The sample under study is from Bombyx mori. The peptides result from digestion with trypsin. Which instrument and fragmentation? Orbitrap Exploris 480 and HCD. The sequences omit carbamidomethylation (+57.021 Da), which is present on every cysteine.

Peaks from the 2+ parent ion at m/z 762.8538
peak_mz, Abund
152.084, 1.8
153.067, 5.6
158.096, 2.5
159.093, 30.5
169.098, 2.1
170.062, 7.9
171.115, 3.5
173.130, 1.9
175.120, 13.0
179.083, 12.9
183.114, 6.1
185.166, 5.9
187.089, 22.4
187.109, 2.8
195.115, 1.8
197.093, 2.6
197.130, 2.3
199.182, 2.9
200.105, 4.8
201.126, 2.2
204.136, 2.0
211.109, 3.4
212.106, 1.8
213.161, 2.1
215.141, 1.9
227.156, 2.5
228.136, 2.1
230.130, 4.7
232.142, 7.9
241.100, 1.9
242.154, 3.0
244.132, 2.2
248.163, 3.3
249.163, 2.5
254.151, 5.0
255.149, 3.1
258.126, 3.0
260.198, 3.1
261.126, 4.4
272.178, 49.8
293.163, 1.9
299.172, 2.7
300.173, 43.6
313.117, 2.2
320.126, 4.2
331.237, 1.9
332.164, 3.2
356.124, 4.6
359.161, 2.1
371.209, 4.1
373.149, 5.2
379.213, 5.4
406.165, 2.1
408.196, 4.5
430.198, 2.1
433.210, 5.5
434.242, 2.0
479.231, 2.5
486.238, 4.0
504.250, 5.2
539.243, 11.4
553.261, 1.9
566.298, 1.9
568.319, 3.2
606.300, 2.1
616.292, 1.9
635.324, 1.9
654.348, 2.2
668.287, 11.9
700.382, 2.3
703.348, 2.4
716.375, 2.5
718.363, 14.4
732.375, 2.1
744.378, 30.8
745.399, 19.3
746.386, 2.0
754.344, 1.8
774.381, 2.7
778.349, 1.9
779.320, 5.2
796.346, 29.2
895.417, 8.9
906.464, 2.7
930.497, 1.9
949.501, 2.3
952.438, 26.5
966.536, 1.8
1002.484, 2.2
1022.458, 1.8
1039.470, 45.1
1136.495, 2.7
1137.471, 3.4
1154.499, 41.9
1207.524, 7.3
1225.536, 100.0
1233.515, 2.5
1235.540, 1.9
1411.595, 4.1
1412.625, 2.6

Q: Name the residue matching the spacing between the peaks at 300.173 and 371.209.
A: The separation is 71.036, consistent with alanine (A) at residue mass 71.037.

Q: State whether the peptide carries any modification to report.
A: No, none.

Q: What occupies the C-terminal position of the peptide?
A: R = arginine.

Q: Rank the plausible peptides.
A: LWADSGVQECFGR - confident

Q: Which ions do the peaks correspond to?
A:
m/z 1225.536: y11
m/z 272.178: a2
m/z 1039.470: y9
m/z 300.173: b2
m/z 1154.499: y10
m/z 159.093: imm. W
m/z 796.346: y6
m/z 952.438: y8
m/z 175.120: y1
m/z 668.287: y5
m/z 539.243: y4
m/z 895.417: y7
m/z 232.142: y2
m/z 1207.524: y11-H2O
m/z 379.213: y3
m/z 779.320: y6-NH3
m/z 230.130: internal WA-CO
m/z 371.209: b3
m/z 486.238: b4
m/z 1137.471: y10-NH3
m/z 258.126: internal WA
m/z 1136.495: y10-H2O
m/z 158.096: y1-NH3
m/z 244.132: internal SGV
m/z 228.136: internal VQ
m/z 359.161: internal DSGV
m/z 754.344: parent-NH3^2+

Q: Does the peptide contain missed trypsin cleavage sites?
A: Zero.